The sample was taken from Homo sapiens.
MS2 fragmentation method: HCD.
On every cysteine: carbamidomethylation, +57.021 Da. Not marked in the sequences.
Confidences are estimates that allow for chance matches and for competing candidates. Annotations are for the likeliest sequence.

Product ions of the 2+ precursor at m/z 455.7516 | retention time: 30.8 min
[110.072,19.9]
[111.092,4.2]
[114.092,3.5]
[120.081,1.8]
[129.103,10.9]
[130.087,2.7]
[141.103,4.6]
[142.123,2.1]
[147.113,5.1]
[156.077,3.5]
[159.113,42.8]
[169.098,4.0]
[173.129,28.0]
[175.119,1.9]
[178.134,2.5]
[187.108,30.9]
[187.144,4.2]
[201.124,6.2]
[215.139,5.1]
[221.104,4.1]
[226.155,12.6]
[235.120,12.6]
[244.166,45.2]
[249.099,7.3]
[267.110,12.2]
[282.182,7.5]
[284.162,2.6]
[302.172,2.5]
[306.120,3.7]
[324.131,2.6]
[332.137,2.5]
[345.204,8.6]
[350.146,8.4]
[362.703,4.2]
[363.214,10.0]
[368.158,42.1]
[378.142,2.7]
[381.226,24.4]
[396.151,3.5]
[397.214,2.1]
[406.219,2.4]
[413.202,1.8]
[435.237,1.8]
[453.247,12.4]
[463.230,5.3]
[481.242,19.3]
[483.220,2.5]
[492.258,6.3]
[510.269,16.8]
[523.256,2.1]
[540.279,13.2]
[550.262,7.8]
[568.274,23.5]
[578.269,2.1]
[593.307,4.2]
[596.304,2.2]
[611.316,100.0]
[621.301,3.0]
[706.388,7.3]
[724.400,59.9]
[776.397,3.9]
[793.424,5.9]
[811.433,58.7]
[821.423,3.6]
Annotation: 110.072 is imm H | 129.103 is y1-H2O | 130.087 is y1-NH3 | 147.113 is y1 | 159.113 is a2 | 169.098 is b2-H2O | 173.129 is int(SI-CO) | 187.108 is b2 | 187.144 is int(IT-CO) | 201.124 is int(SI) | 215.139 is int(IT) | 226.155 is y2-H2O | 235.120 is int(HP) | 244.166 is y2 | 249.099 is int(EH-H2O) | 267.110 is int(EH) | 282.182 is b3-H2O | 284.162 is int(SIT-H2O) | 302.172 is int(SIT) | 350.146 is int(TEH-H2O) | 362.703 is y6²⁺ | 363.214 is y3-H2O | 368.158 is int(TEH) | 381.226 is y3 | 397.214 is y7-H2O²⁺ | 406.219 is y7²⁺ | 481.242 is int(ITEH) | 492.258 is y4-H2O | 510.269 is y4 | 593.307 is y5-H2O | 611.316 is y5 | 706.388 is y6-H2O | 724.400 is y6 | 793.424 is y7-H2O | 811.433 is y7
Candidate sequences:
1. VSITEHPK, 90%
Modified residues: none
Chemical formula: C40H67N11O13
Precursor error: -3.7 ppm
Share of listed intensity explained: 82%
Backbone bonds with an ion: 7 of 7
Species: Homo sapiens
Observed mass: 909.489 Da
Order not fixed by the main ion series: none